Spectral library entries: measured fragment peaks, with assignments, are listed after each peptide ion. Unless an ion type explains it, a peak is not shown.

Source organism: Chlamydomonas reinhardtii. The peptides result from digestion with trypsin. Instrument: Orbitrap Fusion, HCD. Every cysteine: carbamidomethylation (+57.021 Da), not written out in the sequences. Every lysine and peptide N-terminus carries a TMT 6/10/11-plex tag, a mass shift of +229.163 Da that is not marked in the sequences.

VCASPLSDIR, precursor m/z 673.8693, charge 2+
• 158.093, 21 = y1-NH3
• 175.119, 136 = y1
• 230.170, 148 = cleaved tag
• 271.177, 49 = y2-NH3
• 288.203, 999 = y2
• 301.244, 75 = a1
• 329.239, 114 = b1
• 386.205, 12 = y3-NH3
• 403.232, 12 = y3
• 413.204, 32 = internal-PLSD
• 461.276, 17 = a2
• 473.236, 14 = y4-NH3
• 489.271, 79 = b2
• 532.312, 35 = a3
• 560.308, 88 = b3
• 619.345, 34 = a4
• 629.327, 34 = b4-H2O
• 647.340, 246 = b4
• 664.865, 42 = prec-H2O²⁺
• 683.374, 16 = y6-NH3
• 700.401, 44 = y6
• 787.434, 36 = y7
• 829.485, 23 = a6
• 857.478, 61 = b6
• 858.471, 56 = y8
• 944.507, 38 = b7
• 1018.501, 158 = y9
• 1041.527, 33 = b8-H2O
• 1059.537, 723 = b8
• 1172.616, 30 = b9
Chance of being right: 99%

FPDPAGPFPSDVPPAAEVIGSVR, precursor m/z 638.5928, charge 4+
• 120.081, 108 = immonium F
• 155.081, 57 = internal-GP
• 175.119, 75 = y1
• 230.170, 66 = cleaved tag
• 240.133, 44 = internal-PAA
• 266.149, 161 = internal-PPA
• 282.108, 81 = internal-PSD-H2O
• 300.119, 417 = internal-PSD
• 337.187, 121 = internal-PPAA
• 361.220, 49 = y3
• 369.177, 44 = internal-PAAE
• 371.192, 188 = internal-AAEV
• 377.238, 184 = b1
• 399.187, 134 = internal-PSDV
• 418.242, 511 = y4
• 466.231, 186 = internal-PPAAE
• 499.786, 85 = y10²⁺
• 531.325, 579 = y5
• 544.243, 70 = internal-PFPSD
• 548.313, 698 = y11²⁺
• 589.319, 876 = b3
• 630.395, 271 = y6
• 643.311, 96 = internal-PFPSDV
• 686.373, 48 = b4
• 729.414, 140 = a5
• 757.409, 600 = b5
• 759.433, 296 = y7
• 814.431, 999 = b6
• 830.475, 263 = y8
• 901.510, 200 = y9
• 998.564, 640 = y10
• 1030.560, 121 = a8
• 1058.552, 525 = b8
• 1095.616, 546 = y11
• 1357.660, 89 = b11
• 1456.724, 78 = b12
• 1457.729, 81 = b12 13C
Chance of being right: 99%

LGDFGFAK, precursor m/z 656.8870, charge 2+
• 120.080, 20 = immonium F
• 230.171, 713 = cleaved tag
• 315.260, 181 = a1
• 343.255, 281 = b1
• 376.276, 268 = y1
• 400.277, 83 = b2
• 447.314, 199 = y2
• 515.304, 999 = b3
• 594.383, 100 = y3
• 634.384, 63 = y4-NH3
• 644.358, 23 = b4-H2O
• 647.883, 126 = prec-H2O²⁺
• 651.405, 274 = y4
• 662.371, 135 = b4
• 719.394, 129 = b5
• 798.473, 839 = y5
• 838.467, 106 = a6
• 866.463, 211 = b6
• 895.488, 20 = y6-H2O
• 896.477, 24 = y6-NH3
• 909.508, 30 = a7
• 913.502, 105 = y6
• 937.499, 163 = b7
• 970.521, 502 = y7
Chance of being right: 98%

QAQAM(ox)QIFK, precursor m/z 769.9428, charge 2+
• 230.170, 126 = cleaved tag
• 330.233, 25 = a1
• 358.229, 61 = b1
• 376.276, 52 = y1
• 429.267, 37 = b2
• 523.345, 52 = y2
• 529.333, 15 = a3
• 557.324, 44 = b3
• 628.359, 29 = b4
• 636.431, 22 = y3
• 711.404, 14 = b5-CH4SO
• 737.944, 999 = prec-CH4SO²⁺
• 760.935, 44 = prec-H2O²⁺
• 764.490, 25 = y4
• 775.396, 10 = b5
• 839.454, 36 = b6-CH4SO
• 903.461, 11 = b6
• 952.542, 29 = b7-CH4SO
• 982.554, 15 = y6
• 1016.539, 18 = b7
• 1046.617, 28 = y7-CH4SO
• 1099.616, 20 = b8-CH4SO
• 1117.660, 58 = y8-CH4SO
• 1163.613, 11 = b8
• 1181.648, 19 = y8
Chance of being right: 99%